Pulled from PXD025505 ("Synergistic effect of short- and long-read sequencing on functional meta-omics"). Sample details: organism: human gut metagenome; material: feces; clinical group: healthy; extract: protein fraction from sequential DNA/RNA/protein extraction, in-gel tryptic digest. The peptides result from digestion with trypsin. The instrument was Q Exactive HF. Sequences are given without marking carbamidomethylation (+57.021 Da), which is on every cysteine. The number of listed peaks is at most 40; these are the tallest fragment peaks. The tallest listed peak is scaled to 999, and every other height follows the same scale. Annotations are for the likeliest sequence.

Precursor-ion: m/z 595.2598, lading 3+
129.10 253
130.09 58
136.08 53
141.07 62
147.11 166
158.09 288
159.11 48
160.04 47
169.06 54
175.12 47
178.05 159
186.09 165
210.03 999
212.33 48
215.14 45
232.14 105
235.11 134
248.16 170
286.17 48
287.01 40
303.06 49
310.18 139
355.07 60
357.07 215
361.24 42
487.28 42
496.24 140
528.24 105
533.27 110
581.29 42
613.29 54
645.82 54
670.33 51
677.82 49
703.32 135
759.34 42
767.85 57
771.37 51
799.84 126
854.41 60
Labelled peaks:
mz,ion
158.09,a2
169.06,b2-NH3
175.12,y1
186.09,b2
232.14,y2
496.24,y9-CH4SO^2
528.24,y9^2
533.27,y5
581.29,y11-CH4SO^2
613.29,y11^2
645.82,y12-CH4SO^2
670.33,y6
677.82,y12^2
767.85,y14-CH4SO^2
771.37,y7
799.84,y14^2
854.41,y8-CH4SO
Ranked matches: {"NAEDEGLHM(+15.99)THATEGR": 0.99}
Mods: oxidation on M9
Explained intensity: 34%
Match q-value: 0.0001
Neutral mass: 1782.758 Da
Residues the ladder does not order: N1-A2, E3-D4, G6-L7, H8-M9, A12-E14